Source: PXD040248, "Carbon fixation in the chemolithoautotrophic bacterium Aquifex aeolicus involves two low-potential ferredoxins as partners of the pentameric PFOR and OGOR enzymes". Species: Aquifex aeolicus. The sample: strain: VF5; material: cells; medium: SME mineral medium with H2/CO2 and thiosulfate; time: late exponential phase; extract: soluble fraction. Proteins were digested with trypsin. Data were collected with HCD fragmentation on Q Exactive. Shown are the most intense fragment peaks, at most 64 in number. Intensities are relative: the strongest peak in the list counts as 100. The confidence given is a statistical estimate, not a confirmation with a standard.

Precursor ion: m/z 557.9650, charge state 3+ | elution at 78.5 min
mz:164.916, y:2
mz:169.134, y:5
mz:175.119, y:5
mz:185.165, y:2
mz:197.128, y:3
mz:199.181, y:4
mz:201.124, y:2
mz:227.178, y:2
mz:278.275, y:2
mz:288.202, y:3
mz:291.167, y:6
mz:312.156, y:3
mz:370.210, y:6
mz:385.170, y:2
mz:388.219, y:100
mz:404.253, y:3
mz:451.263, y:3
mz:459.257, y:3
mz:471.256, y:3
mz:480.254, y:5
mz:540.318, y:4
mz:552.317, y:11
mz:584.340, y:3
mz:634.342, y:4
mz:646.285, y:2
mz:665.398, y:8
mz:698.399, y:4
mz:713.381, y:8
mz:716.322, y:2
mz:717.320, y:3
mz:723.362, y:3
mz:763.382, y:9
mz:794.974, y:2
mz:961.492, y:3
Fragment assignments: 291.167: y3 +SGK, 404.253: y4 +I, 634.342: y6 +TE, 763.382: y7 +E, 480.254: y9^2+ +PV, 471.256: b5, 584.340: b6 +L, 713.381: b7 +E
Best candidate: GKGEVLEPVETEISGK
Match confidence: good, 90%
Mods: none
Elemental formula: C72H122N18O27
Theoretical neutral mass: 1670.8727 Da
Mass error: +0.3 ppm
Intensity explained: 17%
Protein: 4-diphosphocytidyl-2-C-methyl-D-erythritol kinase (ispE, O67060)
Taxon: Aquifex aeolicus
Residues whose order the peaks leave open: G1-V5, P8-V9, T11-E12, S14-K16